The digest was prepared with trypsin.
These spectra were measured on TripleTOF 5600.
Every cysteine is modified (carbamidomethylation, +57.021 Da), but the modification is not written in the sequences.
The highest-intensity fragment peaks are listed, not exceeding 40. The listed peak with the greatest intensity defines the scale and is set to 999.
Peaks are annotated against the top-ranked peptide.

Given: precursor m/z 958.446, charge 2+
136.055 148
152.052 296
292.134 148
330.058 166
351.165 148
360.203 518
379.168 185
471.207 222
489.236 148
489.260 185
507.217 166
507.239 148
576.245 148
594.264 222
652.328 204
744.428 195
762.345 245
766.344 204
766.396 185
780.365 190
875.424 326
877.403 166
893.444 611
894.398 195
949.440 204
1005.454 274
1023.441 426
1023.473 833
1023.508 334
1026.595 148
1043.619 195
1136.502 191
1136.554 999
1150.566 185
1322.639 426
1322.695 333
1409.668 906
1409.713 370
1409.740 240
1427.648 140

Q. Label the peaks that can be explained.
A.
* 351.165 = a4
* 360.203 = y3
* 379.168 = b4
* 489.236 = y4
* 507.217 = b5
* 576.245 = b6-H2O
* 766.344 = y6
* 877.403 = y14-H2O^2+
* 894.398 = y7
* 949.440 = precursor-H2O^2+
* 1005.454 = y8-H2O
* 1023.441 = y8
* 1136.554 = y9
* 1409.668 = y11
* 1427.648 = b12

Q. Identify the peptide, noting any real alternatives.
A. SGAYQSWIEQNYEGRQ
Estimated confidence: firm, 99%

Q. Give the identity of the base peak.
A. The peak at m/z 1136.554 is assigned to y9, which represents the last 9 residues (IEQNYEGRQ), charge 1+.